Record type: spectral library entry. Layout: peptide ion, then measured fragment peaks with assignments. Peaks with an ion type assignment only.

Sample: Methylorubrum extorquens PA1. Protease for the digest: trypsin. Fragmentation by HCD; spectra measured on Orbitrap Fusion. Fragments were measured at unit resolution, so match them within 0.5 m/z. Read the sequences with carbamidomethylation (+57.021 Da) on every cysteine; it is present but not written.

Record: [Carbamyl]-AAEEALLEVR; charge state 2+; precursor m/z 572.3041
115.22 33 b1
157.06 19 y1-H2O
175.04 23 y1
186.00 41 b2
274.19 40 y2
315.09 40 b3
403.27 66 y3
426.09 11 b4-H2O
444.16 51 b4
515.29 30 b5
516.29 100 y4
517.28 11 y4 iso1
612.50 10 y5-NH3
629.47 58 y5
700.49 64 y6
701.39 13 y6 iso1
811.56 9 y7-H2O
829.58 54 y7
830.53 16 y7 iso1
958.60 15 y8
1029.59 9 y9
Conf.: probable, 90%

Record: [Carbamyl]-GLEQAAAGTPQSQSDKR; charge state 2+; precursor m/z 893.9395
214.15 13 b2
303.15 30 y2
343.20 32 b3
471.21 41 b4
525.23 17 b5-NH3
542.27 64 b5
543.30 11 b5 iso1
596.21 16 b6-NH3
613.34 41 b6
614.36 13 b6 iso1
658.87 14 y13 2+
684.48 14 b7
720.31 18 y6
844.02 18 y16 2+
848.35 12 y7
885.37 100 parent-H2O 2+
945.58 97 y8
946.59 16 y8 iso1
1103.66 83 y10
1174.52 39 y11
1175.62 11 y11 iso1
1245.59 41 y12
1246.67 13 y12 iso1
1316.76 21 y13
Conf.: probable, 90%